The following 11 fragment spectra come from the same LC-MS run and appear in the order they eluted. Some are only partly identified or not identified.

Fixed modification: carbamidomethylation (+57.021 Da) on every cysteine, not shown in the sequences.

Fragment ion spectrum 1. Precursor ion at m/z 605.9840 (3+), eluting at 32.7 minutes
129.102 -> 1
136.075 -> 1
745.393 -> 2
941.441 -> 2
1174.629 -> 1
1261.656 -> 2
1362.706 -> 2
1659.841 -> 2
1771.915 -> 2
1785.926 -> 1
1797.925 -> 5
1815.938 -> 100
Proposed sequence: (pyro)-QVSRTSGGAGGLGSLRSSR (60%)
Annotation: 1174.63 = y13+ | 1261.66 = y14+ | 1362.71 = y15+ | 941.44 = b11+ | 745.39 = y7-NH3+ | 1815.94 = p+

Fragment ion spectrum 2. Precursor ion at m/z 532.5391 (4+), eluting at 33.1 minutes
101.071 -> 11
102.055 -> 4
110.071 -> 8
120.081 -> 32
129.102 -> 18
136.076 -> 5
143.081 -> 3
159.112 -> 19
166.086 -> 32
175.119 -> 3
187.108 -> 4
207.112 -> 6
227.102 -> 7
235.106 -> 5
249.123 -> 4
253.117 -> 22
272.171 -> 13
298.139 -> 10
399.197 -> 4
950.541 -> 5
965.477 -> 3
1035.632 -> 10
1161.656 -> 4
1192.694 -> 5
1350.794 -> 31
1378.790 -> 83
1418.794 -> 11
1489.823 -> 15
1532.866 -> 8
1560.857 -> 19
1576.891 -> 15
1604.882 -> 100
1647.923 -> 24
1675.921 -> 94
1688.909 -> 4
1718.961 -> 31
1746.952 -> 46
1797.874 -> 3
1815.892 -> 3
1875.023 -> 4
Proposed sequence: SVSGRKVASRPGPVPEAAQSF (90%)
Annotation: 166.09 = y1+ | 253.12 = y2+ | 187.11 = b2+ | 1378.79 = b14+ | 1604.88 = b16+ | 1675.92 = b17+ | 1746.95 = b18+ | 1875.02 = b19+ | 235.11 = y2-H2O+ | 159.11 = a2+ | 1350.79 = a14+ | 1576.89 = a16+ | 1647.92 = a17+ | 1718.96 = a18+ | 143.08 = internal AA | 227.10 = internal PE | 298.14 = internal PEA | 101.07 = immonium Q | 102.06 = immonium E | 120.08 = immonium F

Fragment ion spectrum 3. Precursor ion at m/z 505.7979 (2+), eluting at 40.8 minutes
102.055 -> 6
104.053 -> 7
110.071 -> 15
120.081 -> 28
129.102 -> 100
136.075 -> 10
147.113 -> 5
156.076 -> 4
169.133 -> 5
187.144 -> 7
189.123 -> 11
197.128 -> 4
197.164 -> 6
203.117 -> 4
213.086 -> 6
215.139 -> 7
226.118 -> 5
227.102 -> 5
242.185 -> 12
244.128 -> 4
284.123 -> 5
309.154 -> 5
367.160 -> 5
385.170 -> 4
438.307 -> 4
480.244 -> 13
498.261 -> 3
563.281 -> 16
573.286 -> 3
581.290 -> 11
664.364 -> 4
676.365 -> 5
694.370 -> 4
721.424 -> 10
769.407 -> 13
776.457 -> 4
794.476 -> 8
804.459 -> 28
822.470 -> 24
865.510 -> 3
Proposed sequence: KIPVGPETLG (85%)
Annotation: 189.12 = y2+ | 573.29 = y6+ | 769.41 = y8+ | 242.19 = b2+ | 438.31 = b4+ | 721.42 = b7+ | 822.47 = b8+ | 804.46 = b8-H2O+ | 794.48 = a8+ | 284.12 = internal GPE | 385.17 = internal GPET | 480.24 = internal PVGPE | 581.29 = internal PVGPET | 102.06 = immonium E

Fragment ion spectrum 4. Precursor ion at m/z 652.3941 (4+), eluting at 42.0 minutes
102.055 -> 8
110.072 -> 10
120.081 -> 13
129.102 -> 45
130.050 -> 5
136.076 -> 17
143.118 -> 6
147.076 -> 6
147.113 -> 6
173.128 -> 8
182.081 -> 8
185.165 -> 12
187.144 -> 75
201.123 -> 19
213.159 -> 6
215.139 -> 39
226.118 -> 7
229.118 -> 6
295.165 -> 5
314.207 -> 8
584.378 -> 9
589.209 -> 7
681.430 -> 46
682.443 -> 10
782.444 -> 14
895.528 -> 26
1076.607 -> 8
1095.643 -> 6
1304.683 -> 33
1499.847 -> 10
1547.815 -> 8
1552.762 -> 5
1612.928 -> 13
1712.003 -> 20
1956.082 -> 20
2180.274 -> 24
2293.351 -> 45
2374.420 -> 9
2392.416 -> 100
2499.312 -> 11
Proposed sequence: TLVITDKEKAEKLKQSLPPGLAVK (90%)
Annotation: 147.11 = y1+ | 584.38 = y6+ | 681.43 = y7+ | 2180.27 = y20+ | 2293.35 = y21+ | 2392.42 = y22+ | 215.14 = b2+ | 314.21 = b3+ | 129.10 = y1-H2O+ | 2374.42 = y22-H2O+ | 187.14 = a2+ | 173.13 = internal SL-CO | 185.17 = internal LV-CO | 201.12 = internal SL | 213.16 = internal LV | 102.06 = immonium E

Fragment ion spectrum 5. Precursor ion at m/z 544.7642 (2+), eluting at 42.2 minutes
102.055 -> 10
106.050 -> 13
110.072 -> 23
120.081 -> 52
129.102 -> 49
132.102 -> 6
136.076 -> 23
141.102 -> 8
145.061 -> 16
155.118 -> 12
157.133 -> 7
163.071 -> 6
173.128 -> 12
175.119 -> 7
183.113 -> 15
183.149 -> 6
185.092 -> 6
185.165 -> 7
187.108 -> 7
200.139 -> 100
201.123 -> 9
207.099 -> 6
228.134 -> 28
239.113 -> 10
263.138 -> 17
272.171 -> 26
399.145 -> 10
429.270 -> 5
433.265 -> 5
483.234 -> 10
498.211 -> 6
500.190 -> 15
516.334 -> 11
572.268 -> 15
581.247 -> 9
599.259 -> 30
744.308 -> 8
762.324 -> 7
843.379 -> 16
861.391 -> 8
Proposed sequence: NIVTCHTPF (70%)
Annotation: 263.14 = y2+ | 762.32 = y6+ | 861.39 = y7+ | 228.13 = b2+ | 483.23 = y4-H2O+ | 744.31 = y6-H2O+ | 843.38 = y7-H2O+ | 200.14 = a2+ | 173.13 = internal VT-CO | 183.11 = internal VT-H2O | 201.12 = internal VT | 239.11 = internal HT | 399.15 = internal TCH | 498.21 = internal VTCH | 500.19 = internal TCHT | 110.07 = immonium H | 120.08 = immonium F

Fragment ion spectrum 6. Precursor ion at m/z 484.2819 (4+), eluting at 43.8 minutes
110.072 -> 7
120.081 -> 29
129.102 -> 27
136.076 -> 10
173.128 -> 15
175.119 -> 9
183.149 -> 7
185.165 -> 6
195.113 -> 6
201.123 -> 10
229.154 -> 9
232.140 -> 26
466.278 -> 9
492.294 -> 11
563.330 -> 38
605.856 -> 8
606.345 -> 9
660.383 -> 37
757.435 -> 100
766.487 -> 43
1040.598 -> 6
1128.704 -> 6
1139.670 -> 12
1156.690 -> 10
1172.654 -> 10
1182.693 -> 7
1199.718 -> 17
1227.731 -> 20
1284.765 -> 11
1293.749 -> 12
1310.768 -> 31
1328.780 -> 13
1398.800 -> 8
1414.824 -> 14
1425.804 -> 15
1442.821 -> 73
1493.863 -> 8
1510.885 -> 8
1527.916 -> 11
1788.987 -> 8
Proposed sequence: KDFQRRILVATNLFGR (90%)
Annotation: 175.12 = y1+ | 232.14 = y2+ | 492.29 = y4+ | 1156.69 = b9+ | 1227.73 = b10+ | 1328.78 = b11+ | 1442.82 = b12+ | 1788.99 = y15-NH3+ | 1040.60 = b8-NH3+ | 1139.67 = b9-NH3+ | 605.86 = b10-NH3++ | 1310.77 = b11-H2O+ | 1425.80 = b12-NH3+ | 1128.70 = a9+ | 1414.82 = a12+ | 120.08 = immonium F

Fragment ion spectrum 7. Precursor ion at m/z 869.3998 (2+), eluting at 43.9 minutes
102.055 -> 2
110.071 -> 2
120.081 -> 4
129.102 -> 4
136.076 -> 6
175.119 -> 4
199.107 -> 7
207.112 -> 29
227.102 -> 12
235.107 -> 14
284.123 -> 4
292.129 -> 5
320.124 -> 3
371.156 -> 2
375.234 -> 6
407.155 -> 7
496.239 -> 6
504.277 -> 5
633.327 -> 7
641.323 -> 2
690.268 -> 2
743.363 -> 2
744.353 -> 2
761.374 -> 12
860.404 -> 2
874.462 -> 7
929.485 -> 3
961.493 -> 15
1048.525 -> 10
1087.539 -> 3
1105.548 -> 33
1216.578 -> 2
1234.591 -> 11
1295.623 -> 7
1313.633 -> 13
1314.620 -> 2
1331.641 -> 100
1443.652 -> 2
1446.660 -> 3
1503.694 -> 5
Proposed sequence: SFGDPEGSSLQEESLR (99%)
Annotation: 175.12 = y1+ | 375.23 = y3+ | 504.28 = y4+ | 761.37 = y6+ | 874.46 = y7+ | 961.49 = y8+ | 1048.53 = y9+ | 1105.55 = y10+ | 1234.59 = y11+ | 1331.64 = y12+ | 1446.66 = y13+ | 1503.69 = y14+ | 235.11 = b2+ | 292.13 = b3+ | 407.16 = b4+ | 690.27 = b7+ | 743.36 = y6-H2O+ | 744.35 = y6-NH3+ | 1087.54 = y10-H2O+ | 1216.58 = y11-H2O+ | 1313.63 = y12-H2O+ | 1314.62 = y12-NH3+ | 207.11 = a2+ | 199.11 = internal PE-CO | 227.10 = internal PE | 284.12 = internal PEG | 320.12 = internal FGD | 371.16 = internal PEGS | 102.06 = immonium E | 120.08 = immonium F

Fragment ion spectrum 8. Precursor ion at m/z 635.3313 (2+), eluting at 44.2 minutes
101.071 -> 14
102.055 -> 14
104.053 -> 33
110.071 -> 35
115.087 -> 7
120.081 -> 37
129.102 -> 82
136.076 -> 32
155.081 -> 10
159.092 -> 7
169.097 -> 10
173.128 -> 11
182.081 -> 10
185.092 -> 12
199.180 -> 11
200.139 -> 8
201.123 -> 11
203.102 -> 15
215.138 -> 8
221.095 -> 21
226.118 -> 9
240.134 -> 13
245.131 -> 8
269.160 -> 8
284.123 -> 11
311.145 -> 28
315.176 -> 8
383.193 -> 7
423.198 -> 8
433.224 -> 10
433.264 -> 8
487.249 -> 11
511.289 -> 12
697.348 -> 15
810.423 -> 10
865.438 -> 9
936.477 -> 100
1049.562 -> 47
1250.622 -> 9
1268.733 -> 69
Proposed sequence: PGEVKADPAALMA (99%)
Annotation: 221.10 = y2+ | 155.08 = b2+ | 284.12 = b3+ | 383.19 = b4+ | 511.29 = b5+ | 697.35 = b7+ | 865.44 = b9+ | 433.22 = b9++ | 936.48 = b10+ | 1049.56 = b11+ | 240.13 = internal PAA | 102.06 = immonium E | 104.05 = immonium M

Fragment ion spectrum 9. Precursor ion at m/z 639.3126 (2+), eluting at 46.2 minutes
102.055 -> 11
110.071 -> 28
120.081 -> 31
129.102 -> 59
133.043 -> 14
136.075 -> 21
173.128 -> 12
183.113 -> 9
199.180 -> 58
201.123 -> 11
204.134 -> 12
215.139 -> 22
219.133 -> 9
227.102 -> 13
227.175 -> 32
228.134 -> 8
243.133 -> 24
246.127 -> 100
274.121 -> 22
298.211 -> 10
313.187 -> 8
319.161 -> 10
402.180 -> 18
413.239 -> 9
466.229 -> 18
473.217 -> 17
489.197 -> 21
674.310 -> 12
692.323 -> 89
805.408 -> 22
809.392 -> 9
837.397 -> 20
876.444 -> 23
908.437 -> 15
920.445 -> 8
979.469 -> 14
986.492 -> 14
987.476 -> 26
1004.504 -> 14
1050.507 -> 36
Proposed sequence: CIQALPEFDGK (99%)
Annotation: 204.13 = y2+ | 319.16 = y3+ | 466.23 = y4+ | 692.32 = y6+ | 805.41 = y7+ | 876.44 = y8+ | 1004.50 = y9+ | 274.12 = b2+ | 402.18 = b3+ | 473.22 = b4+ | 129.10 = y1-H2O+ | 674.31 = y6-H2O+ | 986.49 = y9-H2O+ | 987.48 = y9-NH3+ | 133.04 = a1+ | 246.13 = a2+ | 227.10 = internal PE | 313.19 = internal IQA | 489.20 = internal PEFD | 102.06 = immonium E | 120.08 = immonium F

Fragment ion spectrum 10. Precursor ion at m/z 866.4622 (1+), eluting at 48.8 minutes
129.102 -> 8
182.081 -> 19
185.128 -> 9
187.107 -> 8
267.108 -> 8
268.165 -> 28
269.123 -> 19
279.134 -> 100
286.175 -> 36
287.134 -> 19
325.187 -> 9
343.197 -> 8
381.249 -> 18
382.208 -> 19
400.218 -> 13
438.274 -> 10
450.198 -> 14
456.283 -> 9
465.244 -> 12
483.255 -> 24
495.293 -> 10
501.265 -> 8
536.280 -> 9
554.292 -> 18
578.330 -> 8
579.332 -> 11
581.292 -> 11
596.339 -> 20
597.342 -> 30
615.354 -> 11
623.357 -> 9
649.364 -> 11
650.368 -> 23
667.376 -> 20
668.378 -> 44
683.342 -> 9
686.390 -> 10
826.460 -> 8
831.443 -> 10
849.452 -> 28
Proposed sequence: ALTLGGTAY (95%)
Annotation: 182.08 = y1+ | 581.29 = y6+ | 185.13 = b2+ | 286.18 = b3+ | 456.28 = b5+ | 450.20 = y5-H2O+ | 381.25 = b4-H2O+ | 438.27 = b5-H2O+ | 495.29 = b6-H2O+ | 596.34 = b7-H2O+ | 667.38 = b8-H2O+ | 287.13 = internal GGTA

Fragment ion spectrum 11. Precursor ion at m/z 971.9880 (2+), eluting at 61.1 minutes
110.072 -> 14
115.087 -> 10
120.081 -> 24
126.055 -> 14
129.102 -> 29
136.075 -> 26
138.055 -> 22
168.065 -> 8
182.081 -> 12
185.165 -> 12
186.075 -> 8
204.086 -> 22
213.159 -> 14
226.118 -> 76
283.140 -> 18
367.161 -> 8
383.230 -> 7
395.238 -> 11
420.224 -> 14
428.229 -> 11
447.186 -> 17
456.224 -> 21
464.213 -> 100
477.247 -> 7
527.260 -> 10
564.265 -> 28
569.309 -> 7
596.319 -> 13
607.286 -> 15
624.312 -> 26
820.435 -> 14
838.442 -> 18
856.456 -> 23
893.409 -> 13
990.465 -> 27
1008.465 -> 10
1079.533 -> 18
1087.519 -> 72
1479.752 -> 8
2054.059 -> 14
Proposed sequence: IVSTPPGGFPPPQGFPQGY (90%)
Annotation: 182.08 = y1+ | 367.16 = y3+ | 464.21 = y4+ | 893.41 = y8+ | 990.47 = y9+ | 1087.52 = y10+ | 213.16 = b2+ | 856.46 = b9+ | 1479.75 = b15+ | 447.19 = y4-NH3+ | 383.23 = b4-H2O+ | 838.44 = b9-H2O+ | 185.17 = a2+ | 226.12 = internal PQ | 283.14 = internal PQG | 420.22 = internal PPPQ | 456.22 = internal PPGGF | 477.25 = internal PPPQG | 527.26 = internal PPQGF | 624.31 = internal PPPQGF | 120.08 = immonium F | 136.08 = immonium Y

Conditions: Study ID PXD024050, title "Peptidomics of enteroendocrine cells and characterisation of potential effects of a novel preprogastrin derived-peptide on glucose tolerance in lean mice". Sample: Mus musculus. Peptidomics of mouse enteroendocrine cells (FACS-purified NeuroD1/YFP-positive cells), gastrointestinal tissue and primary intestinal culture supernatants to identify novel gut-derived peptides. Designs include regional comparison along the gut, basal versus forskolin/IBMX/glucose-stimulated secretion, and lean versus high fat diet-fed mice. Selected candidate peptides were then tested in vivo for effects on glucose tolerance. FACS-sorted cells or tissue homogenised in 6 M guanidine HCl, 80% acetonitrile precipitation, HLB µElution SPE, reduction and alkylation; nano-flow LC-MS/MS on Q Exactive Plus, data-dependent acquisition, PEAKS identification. Data were acquired on peptides that had not been treated with a protease.